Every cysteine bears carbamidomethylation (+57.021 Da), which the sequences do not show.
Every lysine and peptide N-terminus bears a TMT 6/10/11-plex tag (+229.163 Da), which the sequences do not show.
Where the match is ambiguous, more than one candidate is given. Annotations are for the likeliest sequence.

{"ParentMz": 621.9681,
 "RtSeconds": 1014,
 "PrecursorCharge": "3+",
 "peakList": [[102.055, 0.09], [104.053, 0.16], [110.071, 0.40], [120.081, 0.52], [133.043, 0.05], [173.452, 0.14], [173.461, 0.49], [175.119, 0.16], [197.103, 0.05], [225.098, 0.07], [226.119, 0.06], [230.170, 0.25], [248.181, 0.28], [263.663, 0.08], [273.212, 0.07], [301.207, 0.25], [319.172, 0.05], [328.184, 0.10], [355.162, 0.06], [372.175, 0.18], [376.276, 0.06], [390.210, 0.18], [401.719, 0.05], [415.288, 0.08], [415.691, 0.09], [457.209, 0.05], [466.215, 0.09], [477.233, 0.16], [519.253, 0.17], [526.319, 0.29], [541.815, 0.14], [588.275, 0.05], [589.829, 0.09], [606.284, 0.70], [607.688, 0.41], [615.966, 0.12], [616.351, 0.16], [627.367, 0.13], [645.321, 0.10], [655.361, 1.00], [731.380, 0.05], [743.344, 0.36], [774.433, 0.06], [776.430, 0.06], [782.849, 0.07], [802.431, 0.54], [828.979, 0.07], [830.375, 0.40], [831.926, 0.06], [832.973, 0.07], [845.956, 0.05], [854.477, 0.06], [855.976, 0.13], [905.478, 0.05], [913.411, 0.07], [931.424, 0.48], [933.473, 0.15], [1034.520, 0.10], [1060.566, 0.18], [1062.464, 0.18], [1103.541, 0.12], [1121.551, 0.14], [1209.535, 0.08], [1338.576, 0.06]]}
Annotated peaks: 175.119 = y1, 319.172 = y3, 390.210 = y4, 519.253 = y5, 606.284 = y6, 743.344 = y7, 372.175 = y7(2+), 830.375 = y8, 415.691 = y8(2+), 931.424 = y9, 466.215 = y9(2+), 1062.464 = y10, 1209.535 = y11, 1338.576 = y12, 301.207 = b1, 526.319 = b3, 655.361 = b4, 802.431 = b5, 933.473 = b6, 1034.520 = b7, 1121.551 = b8, 588.275 = y6-H2O, 913.411 = y9-H2O, 457.209 = y9-H2O(2+), 1103.541 = b8-H2O, 273.212 = a1, 627.367 = a4, 774.433 = a5, 905.478 = a6, 615.966 = prec-H2O(3+), 197.103 = SH-CO internal, 225.098 = SH internal, 226.119 = PQ internal, 355.162 = PQE internal, 102.055 = Imm-E, 104.053 = Imm-M, 110.071 = Imm-H, 120.081 = Imm-F, 230.170 = tag ion
Best hit: APQEFMTSHSEAGSR
Confidence: 0.99
PTMs: only the fixed ones; Chemical formula: C75[13C]4H123N22[15N]O27S; Mass error: +2.2 ppm; Share of listed intensity explained: 72%; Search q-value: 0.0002; Protein: ADP-dependent glucokinase (ADPGK, Q9BRR6); Location: 429-443

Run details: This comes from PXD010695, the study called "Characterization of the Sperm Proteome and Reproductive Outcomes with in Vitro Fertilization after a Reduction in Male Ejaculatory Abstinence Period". Organism(s): Homo sapiens. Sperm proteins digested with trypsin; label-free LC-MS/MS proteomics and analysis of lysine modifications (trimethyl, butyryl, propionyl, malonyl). Conditions of this sample: material: sperm from semen; clinical group: normal. Peptides were generated by digestion with trypsin. Spectra were acquired by HCD fragmentation; the instrument was Orbitrap Fusion.